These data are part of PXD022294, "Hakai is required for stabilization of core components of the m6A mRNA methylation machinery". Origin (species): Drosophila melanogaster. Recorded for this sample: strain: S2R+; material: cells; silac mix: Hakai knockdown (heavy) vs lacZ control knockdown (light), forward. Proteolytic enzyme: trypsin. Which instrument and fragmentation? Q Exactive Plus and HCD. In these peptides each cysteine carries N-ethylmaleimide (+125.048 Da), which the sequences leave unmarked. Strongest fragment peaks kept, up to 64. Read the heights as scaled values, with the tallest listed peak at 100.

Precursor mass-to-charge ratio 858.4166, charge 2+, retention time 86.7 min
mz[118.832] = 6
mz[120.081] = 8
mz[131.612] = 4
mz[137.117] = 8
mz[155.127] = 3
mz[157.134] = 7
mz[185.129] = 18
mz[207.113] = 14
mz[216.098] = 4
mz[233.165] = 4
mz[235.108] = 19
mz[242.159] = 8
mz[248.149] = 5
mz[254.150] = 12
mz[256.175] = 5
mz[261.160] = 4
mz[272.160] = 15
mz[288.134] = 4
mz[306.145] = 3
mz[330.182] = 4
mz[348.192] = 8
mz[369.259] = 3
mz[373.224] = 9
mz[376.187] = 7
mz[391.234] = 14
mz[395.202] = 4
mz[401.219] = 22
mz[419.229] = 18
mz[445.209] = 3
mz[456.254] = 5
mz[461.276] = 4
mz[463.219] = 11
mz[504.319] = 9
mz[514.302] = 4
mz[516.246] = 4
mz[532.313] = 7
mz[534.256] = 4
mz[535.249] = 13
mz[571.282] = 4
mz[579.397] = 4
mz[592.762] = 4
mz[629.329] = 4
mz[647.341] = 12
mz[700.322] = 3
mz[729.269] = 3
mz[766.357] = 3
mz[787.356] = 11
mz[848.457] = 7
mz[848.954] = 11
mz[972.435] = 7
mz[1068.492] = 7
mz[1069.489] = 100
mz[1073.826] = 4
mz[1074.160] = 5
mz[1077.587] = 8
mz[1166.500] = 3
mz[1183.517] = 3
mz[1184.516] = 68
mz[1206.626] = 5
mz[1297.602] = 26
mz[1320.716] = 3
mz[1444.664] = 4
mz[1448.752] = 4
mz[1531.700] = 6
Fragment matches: 155.127: y1 +K[Label:13C(6)15N(2)] | 242.159: y2 +S | 456.254: y4 +DV | 571.282: y5 +D | 700.322: y6 +E | 787.356: y7 +S | 972.435: y9 +NA | 1069.489: y10 +P | 535.249: y10++ | 1184.516: y11 +D | 592.762: y11++ | 1297.602: y12 +I | 1444.664: y13 +F | 1531.700: y14 +S | 766.357: y14++ | 185.129: b2 +LA | 272.160: b3 +S | 419.229: b4 +F | 532.313: b5 +I | 647.341: b6 +D | 137.117: y1-H2O | 1166.500: y11-H2O | 254.150: b3-H2O | 401.219: b4-H2O | 514.302: b5-H2O | 629.329: b6-H2O | 157.134: a2 | 391.234: a4 | 504.319: a5 | 207.113: internal SF-CO | 233.165: internal FI-CO | 235.108: internal SF | 261.160: internal FI | 288.134: internal ASF-H2O | 306.145: internal ASF | 330.182: internal SFI-H2O | 348.192: internal SFI | 376.187: internal FID | 463.219: internal SFID | 120.081: F immonium
Sequences that fit:
1. LASFIDPNASEDDVSK[Label:13C(6)15N(2)], near certain, 99%
Elemental formula: C67[13C]6H114N16[15N]2O29
Monoisotopic mass: 1714.8141 Da
Bonds covered: 12 of 15
Protein: Eukaryotic translation initiation factor 3 subunit L (eIF3l, Q9VTU4)
Organism: Drosophila melanogaster
Stretches of unproven order: L1-A2, N8-A9, D13-V14